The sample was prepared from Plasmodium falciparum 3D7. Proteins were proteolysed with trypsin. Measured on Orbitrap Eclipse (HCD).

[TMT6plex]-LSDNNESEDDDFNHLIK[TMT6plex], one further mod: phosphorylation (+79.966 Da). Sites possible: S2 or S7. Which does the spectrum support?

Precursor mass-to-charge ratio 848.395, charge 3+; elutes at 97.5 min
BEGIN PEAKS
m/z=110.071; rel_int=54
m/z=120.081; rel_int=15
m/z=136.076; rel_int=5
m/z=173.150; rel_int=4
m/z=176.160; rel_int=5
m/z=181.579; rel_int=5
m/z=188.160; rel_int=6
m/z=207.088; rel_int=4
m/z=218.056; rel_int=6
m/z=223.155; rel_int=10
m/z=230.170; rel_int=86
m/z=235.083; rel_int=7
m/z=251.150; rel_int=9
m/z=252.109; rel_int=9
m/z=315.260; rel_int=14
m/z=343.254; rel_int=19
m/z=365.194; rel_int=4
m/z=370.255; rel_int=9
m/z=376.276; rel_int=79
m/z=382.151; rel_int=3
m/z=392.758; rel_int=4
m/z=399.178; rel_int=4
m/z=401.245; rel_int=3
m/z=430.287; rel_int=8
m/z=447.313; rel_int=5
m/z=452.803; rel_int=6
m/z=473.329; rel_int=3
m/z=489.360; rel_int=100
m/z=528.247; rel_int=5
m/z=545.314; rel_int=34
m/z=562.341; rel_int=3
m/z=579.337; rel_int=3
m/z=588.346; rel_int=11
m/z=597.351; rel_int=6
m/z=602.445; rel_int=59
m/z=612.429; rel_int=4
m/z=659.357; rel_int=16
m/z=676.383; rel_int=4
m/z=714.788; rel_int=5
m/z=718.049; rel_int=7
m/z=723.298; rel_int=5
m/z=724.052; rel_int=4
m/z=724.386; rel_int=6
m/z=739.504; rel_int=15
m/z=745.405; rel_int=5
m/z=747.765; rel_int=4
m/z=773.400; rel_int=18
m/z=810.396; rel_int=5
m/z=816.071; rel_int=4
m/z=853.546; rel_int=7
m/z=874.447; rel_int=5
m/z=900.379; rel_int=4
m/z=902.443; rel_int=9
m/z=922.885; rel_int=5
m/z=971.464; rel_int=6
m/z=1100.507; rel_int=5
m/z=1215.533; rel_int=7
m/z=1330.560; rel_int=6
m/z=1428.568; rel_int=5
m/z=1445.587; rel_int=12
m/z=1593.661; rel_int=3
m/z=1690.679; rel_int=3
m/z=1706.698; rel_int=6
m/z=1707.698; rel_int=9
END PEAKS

S7 fits b3 at 545.314, b4 at 659.357 and b5 at 773.400; the alternative, S2, fails to. The peptide is [TMT6plex]-LSDNNES[Phospho]EDDDFNHLIK[TMT6plex]; the site is S7.

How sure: 0.99
Matched peaks: y2 (489.36), intact tag (230.17), y1 (376.28), y3 (602.45), Imm-H (110.07), b3 (545.31), b1 (343.25), b5 (773.40), b4 (659.36), y4 (739.50), Imm-F (120.08), a1 (315.26), b11-H3PO4 (1445.59), internal HL-CO (223.16), b6 (902.44), internal HL (251.15), b13-H3PO4 isotope (1707.70), y4²⁺ (370.26), internal NH (252.11), b2 (430.29), y5 (853.55), b9-H3PO4 (1215.53), b7-H3PO4 (971.46), b13-H3PO4 (1706.70), b10-H3PO4 (1330.56), a5 (745.41), b8-H3PO4 (1100.51), a6 (874.45), internal FNH (399.18), internal NHL (365.19)